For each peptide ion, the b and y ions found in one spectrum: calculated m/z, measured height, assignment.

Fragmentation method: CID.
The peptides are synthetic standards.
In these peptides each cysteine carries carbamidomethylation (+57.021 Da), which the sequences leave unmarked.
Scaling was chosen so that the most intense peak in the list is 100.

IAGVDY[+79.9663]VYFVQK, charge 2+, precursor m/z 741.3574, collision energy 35
242.150 6 b3+
275.171 7 y2+
341.218 9 b4+
374.240 16 y3+
456.245 7 b5+
521.308 50 y4+
571.252 15 y8++
620.786 11 y9++
649.297 28 y10++
684.372 69 y5+
684.815 26 y11++
699.275 7 b6+
783.440 24 y6+
798.343 12 b7+
961.407 18 b8+
1026.470 33 y7+
1108.475 15 b9+
1141.497 100 y8+
1207.543 12 b10+
1240.565 8 y9+
1297.586 33 y10+
1335.602 5 b11+
1368.624 3 y11+

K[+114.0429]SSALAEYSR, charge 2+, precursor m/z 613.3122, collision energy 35
262.151 10 y2+
313.151 2 y5++
330.177 21 b2+
417.209 10 b3+
425.214 46 y3+
488.246 15 b4+
526.256 1 b9++
554.257 41 y4+
601.330 27 b5+
625.294 71 y5+
672.367 19 b6+
738.378 46 y6+
801.410 23 b7+
809.415 34 y7+
896.447 100 y8+
964.473 10 b8+
983.479 20 y9+
1051.505 3 b9+

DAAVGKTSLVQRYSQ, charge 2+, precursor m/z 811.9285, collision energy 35
258.108 19 b3+
357.177 12 b4+
397.172 3 y3+
414.198 6 b5+
535.796 3 b11++
542.293 4 b6+
553.273 26 y4+
605.333 10 y10++
613.846 12 b12++
633.844 33 y11++
643.341 15 b7+
681.331 52 y5+
683.378 25 y12++
695.378 20 b13++
718.896 23 y13++
730.373 20 b8+
738.894 32 b14++
754.415 64 y14++
780.400 44 y6+
843.457 7 b9+
893.484 18 y7+
942.525 10 b10+
980.516 57 y8+
1070.584 7 b11+
1081.564 100 y9+
1209.659 11 y10+
1226.685 6 b12+
1266.680 54 y11+
1365.749 4 y12+
1389.749 3 b13+
1476.781 4 b14+